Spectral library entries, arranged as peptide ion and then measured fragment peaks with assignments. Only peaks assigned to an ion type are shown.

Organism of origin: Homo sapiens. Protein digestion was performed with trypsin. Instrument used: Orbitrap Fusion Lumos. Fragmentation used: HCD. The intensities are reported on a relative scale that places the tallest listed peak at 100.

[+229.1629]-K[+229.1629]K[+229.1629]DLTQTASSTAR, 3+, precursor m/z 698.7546
158.091, int 12 "y1-NH3" / 175.119, int 54 "y1" / 229.130, int 7 "y2-NH3" / 230.170, int 64 "tag ion" / 472.849, int 7 "b2^2" / 503.256, int 10 "y5-H2O" / 530.360, int 100 "b3^2" / 587.420, int 16 "b1"
592.301, int 9 "y6" / 637.424, int 11 "b5^2" / 637.924, int 11 "b5^2+i" / 687.428, int 7 "internal K[+229.1629]DLT" / 692.750, int 8 "parent-H2O^3" / 693.085, int 38 "parent-NH3^3" / 701.458, int 13 "b6^2" / 751.984, int 13 "b7^2"
752.480, int 17 "b7^2+i" / 787.497, int 13 "b8^2" / 788.000, int 19 "b8^2+i" / 821.412, int 8 "y8" / 831.011, int 9 "b9^2" / 831.517, int 10 "b9^2+i" / 865.529, int 11 "b10-H2O^2" / 866.023, int 14 "b10-NH3^2"
916.554, int 11 "b11-NH3^2" / 922.459, int 8 "y9" / 960.562, int 18 "b12^2" / 961.060, int 41 "b12^2+i" / 1035.544, int 55 "y10"
P(correct): 0.99

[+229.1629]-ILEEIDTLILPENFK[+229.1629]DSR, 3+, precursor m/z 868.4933
120.080, int 9 "imm(F)" / 175.119, int 7 "y1" / 229.118, int 5 "internal ID" / 230.170, int 45 "tag ion" / 262.151, int 59 "y2" / 315.259, int 15 "a1" / 343.254, int 26 "b1" / 456.339, int 15 "b2"
498.281, int 7 "y6^2" / 585.380, int 17 "b3" / 611.326, int 43 "y8^2" / 667.868, int 19 "y9^2" / 686.424, int 5 "a4" / 714.425, int 44 "b4" / 724.413, int 11 "y10^2" / 809.499, int 4 "b5-H2O"
827.507, int 21 "b5" / 831.473, int 20 "y12^2" / 862.488, int 9 "parent-H2O^3" / 942.532, int 52 "b6" / 960.498, int 21 "internal PENFK[+229.1629]D" / 995.553, int 7 "y6" / 1025.568, int 30 "b7-H2O" / 1043.580, int 48 "b7"
1074.562, int 6 "y16^2" / 1124.592, int 6 "y7" / 1128.666, int 8 "a8" / 1138.646, int 17 "b8-H2O" / 1156.664, int 34 "b8" / 1171.668, int 26 "b16^2" / 1204.618, int 15 "y8-NH3" / 1221.641, int 100 "y8"
1269.746, int 15 "b9" / 1317.702, int 6 "y9-NH3" / 1334.724, int 30 "y9" / 1382.838, int 5 "b10" / 1447.802, int 13 "y10"
P(correct): 0.99

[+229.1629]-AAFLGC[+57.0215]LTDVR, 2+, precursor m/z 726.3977
120.081, int 30 "imm(F)" / 158.092, int 9 "y1-NH3" / 175.119, int 26 "y1" / 230.170, int 78 "tag ion" / 257.163, int 6 "y2-NH3" / 273.212, int 8 "a1" / 274.187, int 100 "y2" / 301.207, int 19 "b1"
372.245, int 15 "b2" / 519.313, int 26 "b3" / 632.396, int 12 "b4" / 689.416, int 11 "b5" / 717.395, int 10 "parent-H2O^2" / 820.401, int 7 "y7" / 849.451, int 19 "b6" / 933.478, int 9 "y8"
962.532, int 8 "b7" / 1080.544, int 8 "y9" / 1151.575, int 10 "y10" / 1178.604, int 39 "b9"
P(correct): 0.99

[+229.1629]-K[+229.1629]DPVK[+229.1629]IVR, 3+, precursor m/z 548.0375
158.092, int 1 "y1-NH3" / 175.118, int 13 "y1" / 230.170, int 17 "tag ion" / 351.732, int 42 "b2^2" / 462.318, int 2 "y6-NH3^2" / 470.830, int 100 "y6^2" / 542.362, int 10 "parent-NH3^3" / 554.386, int 3 "internal PVK[+229.1629]"
559.432, int 1 "a1" / 587.429, int 4 "b1" / 628.424, int 4 "b5^2" / 667.469, int 3 "internal PVK[+229.1629]I" / 684.967, int 5 "b6^2" / 702.457, int 50 "b2" / 727.499, int 1 "y4-NH3" / 734.490, int 6 "b7^2"
766.535, int 4 "internal PVK[+229.1629]IV" / 923.624, int 4 "y6-NH3" / 940.654, int 23 "y6" / 1055.695, int 1 "y7"
P(correct): 0.99